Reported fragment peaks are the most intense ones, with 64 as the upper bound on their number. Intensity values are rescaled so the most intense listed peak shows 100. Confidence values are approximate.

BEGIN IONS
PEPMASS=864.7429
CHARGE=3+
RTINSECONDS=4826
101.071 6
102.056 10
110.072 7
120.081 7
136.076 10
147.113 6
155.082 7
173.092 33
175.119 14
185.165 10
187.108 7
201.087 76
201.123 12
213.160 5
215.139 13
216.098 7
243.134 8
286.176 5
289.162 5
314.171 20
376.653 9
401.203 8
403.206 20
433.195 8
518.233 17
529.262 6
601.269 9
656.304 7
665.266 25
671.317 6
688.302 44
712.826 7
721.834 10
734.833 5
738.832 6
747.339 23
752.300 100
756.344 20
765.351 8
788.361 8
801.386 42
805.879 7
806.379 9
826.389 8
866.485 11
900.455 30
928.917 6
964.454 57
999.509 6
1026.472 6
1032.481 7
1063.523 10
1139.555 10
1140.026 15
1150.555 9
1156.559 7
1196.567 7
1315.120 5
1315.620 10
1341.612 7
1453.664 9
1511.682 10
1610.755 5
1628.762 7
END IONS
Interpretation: AELSQMQTHISDTSVVLSM(+15.99)DNNR (confidence 99%)
Calculated monoisotopic mass: 2591.1956 Da | Matched intensity: 86% | Cleavages seen: 18 of 22 | Residues the ladder does not order: A1-E2, M6-Q7, T8-H9, S11-D12
Assignments:
m/z 175.119: y1 +R
m/z 289.162: y2 +N
m/z 403.206: y3 +N
m/z 518.233: y4 +D
m/z 665.266: y5 +M(+15.99)
m/z 752.300: y6 +S
m/z 376.653: y6²⁺
m/z 433.195: y7²⁺ +L
m/z 964.454: y8 +V
m/z 1063.523: y9 +V
m/z 1150.555: y10 +S
m/z 1453.664: y13 +SDT
m/z 1032.481: y18²⁺
m/z 1140.026: y20²⁺ +SQ
m/z 1196.567: y21²⁺ +L
m/z 201.087: b2 +AE
m/z 314.171: b3 +L
m/z 401.203: b4 +S
m/z 529.262: b5 +Q
m/z 788.361: b7 +MQ
m/z 1026.472: b9 +TH
m/z 1139.555: b10 +I
m/z 1341.612: b12 +SD
m/z 721.834: b13²⁺ +T
m/z 765.351: b14²⁺ +S
m/z 1628.762: b15 +V
m/z 601.269: y5-CH4SO
m/z 688.302: y6-CH4SO
m/z 801.386: y7-CH4SO
m/z 900.455: y8-CH4SO
m/z 712.826: b13-H2O²⁺
m/z 1511.682: b14-H2O
m/z 756.344: b14-H2O²⁺
m/z 1610.755: b15-H2O
m/z 805.879: b15-H2O²⁺
m/z 173.092: a2
m/z 286.176: a3
m/z 185.165: internal-VL-CO
m/z 187.108: internal-SV
m/z 201.123: internal-LS
m/z 213.160: internal-VL
m/z 215.139: internal-EL-CO
m/z 216.098: internal-SQ
m/z 243.134: internal-EL
m/z 101.071: immonium Q
m/z 102.056: immonium E
m/z 110.072: immonium H
m/z 806.379: b15-H2O²⁺ iso1

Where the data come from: Species sampled: Homo sapiens. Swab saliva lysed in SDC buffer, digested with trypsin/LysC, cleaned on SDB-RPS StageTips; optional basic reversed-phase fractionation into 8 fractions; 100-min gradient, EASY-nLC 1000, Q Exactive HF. Sample details: material: saliva; clinical group: healthy; fraction: 5. Note that fragmentation was by HCD.